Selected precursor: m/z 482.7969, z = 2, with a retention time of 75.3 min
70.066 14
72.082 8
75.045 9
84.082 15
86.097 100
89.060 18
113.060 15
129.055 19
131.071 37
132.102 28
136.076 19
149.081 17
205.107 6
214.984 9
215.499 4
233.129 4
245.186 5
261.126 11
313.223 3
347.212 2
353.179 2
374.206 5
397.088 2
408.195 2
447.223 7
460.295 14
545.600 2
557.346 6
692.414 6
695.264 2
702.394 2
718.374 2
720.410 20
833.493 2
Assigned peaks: {"132.102": "y1 +L", "245.186": "y2 +I", "313.223": "b3 +KAI", "460.295": "b4 +F", "557.346": "b5 +P", "720.410": "b6 +Y", "833.493": "b7 +I", "702.394": "b6-H2O", "692.414": "a6", "233.129": "internal PY-CO", "261.126": "internal PY", "374.206": "internal PYI", "408.195": "internal FPY", "70.066": "imm P", "84.082": "imm K-NH3", "86.097": "imm L/I", "136.076": "imm Y"}
Interpretation: KAIFPYIL, 99%
Formula: C50H77N9O10 | Precursor mass error: -0.1 ppm | Share of listed intensity explained: 62% | Backbone bonds with an ion: 5 of 7 | Source protein: 3-oxo-5-alpha-steroid 4-dehydrogenase, putative (PF3D7_1135900, Q8II05) | Location: 289-296 | Residues the ladder does not order: K1-I3

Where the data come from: Species: Plasmodium falciparum 3D7. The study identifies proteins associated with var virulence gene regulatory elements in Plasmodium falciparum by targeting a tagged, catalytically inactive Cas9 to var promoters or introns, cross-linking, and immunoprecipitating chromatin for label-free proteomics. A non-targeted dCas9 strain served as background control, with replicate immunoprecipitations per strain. Conditions of this sample: strain: 3D7. Digested with trypsin. Precursors were fragmented using HCD; instrument: Q Exactive HF-X.